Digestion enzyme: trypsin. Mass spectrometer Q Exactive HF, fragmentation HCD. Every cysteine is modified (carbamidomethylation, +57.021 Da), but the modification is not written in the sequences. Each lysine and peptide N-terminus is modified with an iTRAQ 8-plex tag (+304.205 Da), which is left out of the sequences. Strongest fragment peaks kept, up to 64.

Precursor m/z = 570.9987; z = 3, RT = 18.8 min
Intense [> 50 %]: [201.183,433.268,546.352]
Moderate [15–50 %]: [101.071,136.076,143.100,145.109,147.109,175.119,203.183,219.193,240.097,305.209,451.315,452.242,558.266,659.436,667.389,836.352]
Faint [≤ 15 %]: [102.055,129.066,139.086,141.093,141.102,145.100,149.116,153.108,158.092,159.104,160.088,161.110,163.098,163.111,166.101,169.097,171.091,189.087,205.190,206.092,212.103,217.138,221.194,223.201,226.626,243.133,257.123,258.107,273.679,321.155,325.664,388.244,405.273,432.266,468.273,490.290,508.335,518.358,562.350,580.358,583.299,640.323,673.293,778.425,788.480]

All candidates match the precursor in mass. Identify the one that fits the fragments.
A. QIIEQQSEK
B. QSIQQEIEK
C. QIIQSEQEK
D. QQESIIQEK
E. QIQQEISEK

Pick A, QIIEQQSEK.

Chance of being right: 99%
Assignments: 451.315 = y1 +K, 580.358 = y2 +E, 667.389 = y3 +S, 433.268 = b1 +Q, 546.352 = b2 +I, 659.436 = b3 +I, 788.480 = b4 +E, 562.350 = y2-H2O, 778.425 = y4-NH3, 405.273 = a1, 518.358 = a2, 101.071 = imm. Q, 102.055 = imm. E, 305.209 = cleaved tag